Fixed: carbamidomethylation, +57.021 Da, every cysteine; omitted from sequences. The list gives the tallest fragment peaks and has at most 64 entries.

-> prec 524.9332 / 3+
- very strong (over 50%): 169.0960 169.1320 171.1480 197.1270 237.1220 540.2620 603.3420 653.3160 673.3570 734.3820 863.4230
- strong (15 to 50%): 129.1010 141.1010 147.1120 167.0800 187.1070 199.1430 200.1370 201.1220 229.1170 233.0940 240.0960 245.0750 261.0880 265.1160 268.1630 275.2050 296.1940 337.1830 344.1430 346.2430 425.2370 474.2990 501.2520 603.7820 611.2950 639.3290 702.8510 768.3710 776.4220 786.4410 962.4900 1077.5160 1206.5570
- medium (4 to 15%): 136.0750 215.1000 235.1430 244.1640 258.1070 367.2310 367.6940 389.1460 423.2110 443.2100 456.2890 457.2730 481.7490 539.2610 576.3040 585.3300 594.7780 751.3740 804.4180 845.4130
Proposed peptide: APVVEDVEMEQAKK [99%]
Calculated mass: 1571.7865 Da
Error: -5.5 ppm
Neutral mass: 1571.778 Da
Residues the ladder does not order: none
Fragment assignments:
147.1120,y1
275.2050,y2
346.2430,y3
474.2990,y4
603.3420,y5
734.3820,y6
367.6940,y6(2+)
863.4230,y7
962.4900,y8
481.7490,y8(2+)
1077.5160,y9
539.2610,y9(2+)
1206.5570,y10
603.7820,y10(2+)
653.3160,y11(2+)
702.8510,y12(2+)
751.3740,y13(2+)
501.2520,y13(3+)
169.0960,b2
268.1630,b3
367.2310,b4
611.2950,b6
129.1010,y1-18
456.2890,y4-18
457.2730,y4-17
585.3300,y5-18
845.4130,y7-18
423.2110,y7-18(2+)
594.7780,y10-18(2+)
141.1010,a2
169.1320,int(PV-28)
171.1480,int(VV-28)
187.1070,int(DV-28)
197.1270,int(PV)
199.1430,int(VV)
200.1370,int(AK)
201.1220,int(VE-28)
215.1000,int(DV)
229.1170,int(VE)
233.0940,int(EM-28)
240.0960,int(EQ-18)
245.0750,int(ED)
258.1070,int(EQ)
261.0880,int(EM)
296.1940,int(PVV)
344.1430,int(VED)
389.1460,int(MEQ)
425.2370,int(PVVE)
443.2100,int(VVED)
540.2620,int(PVVED)
639.3290,int(PVVEDV)

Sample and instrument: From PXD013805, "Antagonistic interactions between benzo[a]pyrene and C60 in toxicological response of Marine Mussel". The sample material stems from Mytilus galloprovincialis. Recorded for this sample: material: digestive gland. The proteins had been digested by trypsin. Measurements were performed with LTQ Orbitrap Velos as the instrument.